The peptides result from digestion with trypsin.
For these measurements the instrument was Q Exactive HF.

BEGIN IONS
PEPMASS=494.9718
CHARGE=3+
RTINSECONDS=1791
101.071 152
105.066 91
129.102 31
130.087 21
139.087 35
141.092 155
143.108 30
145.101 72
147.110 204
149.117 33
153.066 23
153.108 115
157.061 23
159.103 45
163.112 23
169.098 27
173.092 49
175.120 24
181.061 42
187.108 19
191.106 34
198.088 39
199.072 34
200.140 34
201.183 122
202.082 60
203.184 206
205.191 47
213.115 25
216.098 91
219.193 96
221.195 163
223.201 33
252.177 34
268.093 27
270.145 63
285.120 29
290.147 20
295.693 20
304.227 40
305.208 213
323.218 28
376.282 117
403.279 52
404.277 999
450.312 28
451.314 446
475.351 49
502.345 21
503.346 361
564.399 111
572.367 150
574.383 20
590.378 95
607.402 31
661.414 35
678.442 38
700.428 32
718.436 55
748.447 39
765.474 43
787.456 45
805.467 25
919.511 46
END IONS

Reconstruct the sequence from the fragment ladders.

In neutral form, the 3+ precursor at m/z 494.9718 has a mass of 1481.894 Da.

y ions in order from the C-terminus, measured from water plus a proton (19.018):
y1 451.314: +432.296 = K(+304.21)
y2 564.399: +113.085 = L/I
y3 678.442: +114.043 = N
y4 765.474: +87.032 = S
MH+ exceeds the last y ion by 717.43, corresponding to a stretch of undetermined residues

Reading from the N-terminal end, the b series starts at a proton (1.007):
b1 404.277: +403.270 = V with the terminal +304.21
b2 503.346: +99.069 = V
b3 590.378: +87.032 = S
b4 718.436: +128.058 = Q
b5 805.467: +87.031 = S
b6 919.511: +114.044 = N
Last b ion to whole peptide (MH+, less water): 545.38 = a gap, perhaps K(+304.21) + L/I

(itraq8)-VVSQSNLK(itraq8) matches; calculated mass 1481.903 Da. The mass differences alone cannot distinguish L from I.

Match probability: 99%
Ion assignments:
101.071 → immonium Q
169.098 → int. VS-H2O
187.108 → int. VS
198.088 → int. SQ-H2O
202.082 → int. SN
216.098 → int. SQ
305.208 → intact tag
376.282 → a1
404.277 → b1
451.314 → y1
475.351 → a2
503.346 → b2
564.399 → y2
572.367 → b3-H2O
590.378 → b3
661.414 → y3-NH3
678.442 → y3
700.428 → b4-H2O
718.436 → b4
748.447 → y4-NH3
765.474 → y4
787.456 → b5-H2O
805.467 → b5
919.511 → b6